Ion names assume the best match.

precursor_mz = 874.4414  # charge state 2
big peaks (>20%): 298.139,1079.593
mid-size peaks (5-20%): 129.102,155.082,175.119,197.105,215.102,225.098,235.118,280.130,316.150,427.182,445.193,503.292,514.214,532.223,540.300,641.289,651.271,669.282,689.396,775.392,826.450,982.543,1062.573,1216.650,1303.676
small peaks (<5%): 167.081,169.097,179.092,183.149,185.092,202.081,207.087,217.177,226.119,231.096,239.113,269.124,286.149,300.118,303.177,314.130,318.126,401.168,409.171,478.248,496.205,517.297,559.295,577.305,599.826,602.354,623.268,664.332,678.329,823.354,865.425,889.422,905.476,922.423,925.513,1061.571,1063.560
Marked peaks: 175.119 y1+ +R, 303.177 y2+ +Q, 503.292 y4+ +SI, 602.354 y5+ +V, 689.396 y6+ +S, 826.450 y7+ +H, 925.513 y8+ +V, 982.543 y9+ +G, 1079.593 y10+ +P, 540.300 y10++, 1216.650 y11+ +H, 1303.676 y12+ +S, 215.102 b2+ +[Acetyl]-AT, 316.150 b3+ +T, 445.193 b4+ +E, 532.223 b5+ +S, 669.282 b6+ +H, 823.354 b8+ +PG, 922.423 b9+ +V, 286.149 y2-NH3+, 1062.573 y10-NH3+, 599.826 y11-H2O++, 298.139 b3-H2O+, 427.182 b4-H2O+, 514.214 b5-H2O+, 651.271 b6-H2O+, 641.289 a6+, 865.425 prec-H2O++, 155.082 PG internal, 207.087 SH-H2O internal, 225.098 SH internal, 231.096 TE internal, 235.118 HP internal, 300.118 TES-H2O internal, 318.126 TES internal, 577.305 PGVHSV internal
Plausible peptides:
  [Acetyl]-ATTESHPGVHSVSIQR (99%)
Elemental formula: C73H118N24O26 | Calculated mass: 1746.8649 Da | Bond coverage: 13 of 15 | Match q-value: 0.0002 | Measured neutral mass: 1746.868 Da | Residues whose order the peaks leave open: A1-T2, S13-I14

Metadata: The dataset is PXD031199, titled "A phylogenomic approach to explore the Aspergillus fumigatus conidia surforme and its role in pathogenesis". Sample details: material: conidial surface peptides (trypsin shaving); medium: potato dextrose agar. Enzymatic digestion was performed using trypsin. What were the spectra measured on? Q Exactive HF.